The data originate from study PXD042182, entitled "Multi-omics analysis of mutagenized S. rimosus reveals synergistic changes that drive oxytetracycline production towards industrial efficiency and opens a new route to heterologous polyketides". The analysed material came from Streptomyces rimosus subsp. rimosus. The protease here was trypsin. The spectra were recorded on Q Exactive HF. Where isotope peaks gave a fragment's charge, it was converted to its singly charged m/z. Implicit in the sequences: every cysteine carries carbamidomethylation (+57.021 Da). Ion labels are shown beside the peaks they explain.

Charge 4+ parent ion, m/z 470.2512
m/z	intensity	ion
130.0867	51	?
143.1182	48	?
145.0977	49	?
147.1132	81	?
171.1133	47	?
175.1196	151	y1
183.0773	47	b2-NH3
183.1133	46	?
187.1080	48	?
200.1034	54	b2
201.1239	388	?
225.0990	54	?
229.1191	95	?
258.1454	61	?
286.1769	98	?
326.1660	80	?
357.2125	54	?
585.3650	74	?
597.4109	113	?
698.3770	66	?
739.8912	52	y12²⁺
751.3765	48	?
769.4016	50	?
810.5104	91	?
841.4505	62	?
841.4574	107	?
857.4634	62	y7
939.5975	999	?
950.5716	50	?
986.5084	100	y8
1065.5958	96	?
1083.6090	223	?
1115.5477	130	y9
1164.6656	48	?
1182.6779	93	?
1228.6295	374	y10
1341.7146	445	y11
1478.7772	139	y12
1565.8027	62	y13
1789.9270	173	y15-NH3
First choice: AQLSHLLEESERPNVR (99%)
Mods: none | Elemental formula: C79H132N26O27 | Calculated monoisotopic mass: 1876.9755 Da | Mass error: +0.1 ppm | Backbone bonds with an ion: 9 of 15 | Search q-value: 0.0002 | Protein: Helix-turn-helix domain protein (SRIMR7_20200, A0ABY3Z312) | Species: Streptomyces rimosus | Measured neutral mass: 1876.976 Da | Residues the ladder does not order: A1-Q2, S10-V15